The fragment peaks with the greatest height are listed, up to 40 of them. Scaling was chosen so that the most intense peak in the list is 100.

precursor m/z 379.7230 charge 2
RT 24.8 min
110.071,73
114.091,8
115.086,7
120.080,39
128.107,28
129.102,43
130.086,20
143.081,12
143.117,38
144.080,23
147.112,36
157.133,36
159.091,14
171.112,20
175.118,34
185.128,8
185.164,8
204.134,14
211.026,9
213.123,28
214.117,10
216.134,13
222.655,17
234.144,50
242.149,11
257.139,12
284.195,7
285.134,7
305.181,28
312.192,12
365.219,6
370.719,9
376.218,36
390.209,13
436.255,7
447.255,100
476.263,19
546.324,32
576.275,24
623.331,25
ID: (+42.01)-VAVAAASK
Confidence in the match: 99%
Competing matches: nothing close
Formula: C33H59N9O11
Calculated monoisotopic mass: 757.4334 Da
Precursor mass error: -2.6 ppm
Matched intensity: 58%
Protein: Cellular retinoic acid-binding protein 1 (CRABP1, P29762)
Location: 32-39
Measured neutral mass: 757.431 Da
Annotation:
110.071,73 <none>
114.091,8 <a1>
115.086,7 <AA-CO internal>
120.080,39 <none>
128.107,28 <none>
129.102,43 <y1-H2O>
130.086,20 <y1-NH3>
143.081,12 <AA internal>
143.117,38 <AV-CO internal>
144.080,23 <none>
147.112,36 <y1>
157.133,36 <none>
159.091,14 <none>
171.112,20 <AV internal>
175.118,34 <none>
185.128,8 <a2>
185.164,8 <none>
204.134,14 <none>
211.026,9 <none>
213.123,28 <b2>
214.117,10 <AAA internal>
216.134,13 <y2-H2O>
222.655,17 <none>
234.144,50 <y2>
242.149,11 <AVA internal>
257.139,12 <none>
284.195,7 <a3>
285.134,7 <none>
305.181,28 <y3>
312.192,12 <b3>
365.219,6 <b4-H2O>
370.719,9 <parent-H2O^2+>
376.218,36 <y4>
390.209,13 <none>
436.255,7 <b5-H2O>
447.255,100 <y5>
476.263,19 <none>
546.324,32 <y6>
576.275,24 <none>
623.331,25 <none>

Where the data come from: Taxon: Homo sapiens. Conditions of this sample: run type: fraction series; strain: HCCLM3; material: cells; health: hepatocellular carcinoma; method: Q Exactive, data-dependent LC-MS/MS. Spectra were acquired by HCD fragmentation.